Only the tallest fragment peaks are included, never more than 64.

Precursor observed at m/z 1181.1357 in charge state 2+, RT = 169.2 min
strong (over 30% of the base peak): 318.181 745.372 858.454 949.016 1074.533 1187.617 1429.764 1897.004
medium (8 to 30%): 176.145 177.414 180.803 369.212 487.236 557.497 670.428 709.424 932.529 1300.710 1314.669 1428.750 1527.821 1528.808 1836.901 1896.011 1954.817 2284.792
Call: FGIFPSALVQ(+0.98)ILTDLPAEEATK
Confidence: very likely
Lower-ranked matches: nothing close
Theoretical neutral mass: 2360.2515 Da | Mass error: +2.3 ppm | Explained intensity: 68% | Cleavages seen: 9 of 21 | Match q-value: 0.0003 | Source protein: Uncharacterized protein (NEMVEDRAFT_v1g160716, A7RMW0) | Protein positions: 335-356 | Taxon: Nematostella vectensis | Measured neutral mass: 2360.257 Da | Residues whose order the peaks leave open: F1-I3, P5-L8, T13-D14, P16-K22
Matched peaks: b3+ 318.181; internal-PSAL 369.212; y7+ 745.372; y8+ 858.454; b9+ 932.529; y18++ 949.016; y10+ 1074.533; y11+ 1187.617; y12+ 1300.710; y13+ 1429.764; y14+ 1528.808; b18-H2O+ 1896.011; y18+ 1897.004

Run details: The sample was obtained from Nematostella vectensis. Protease used: trypsin. Mass spectrometer: Q Exactive. Fragmentation method: HCD.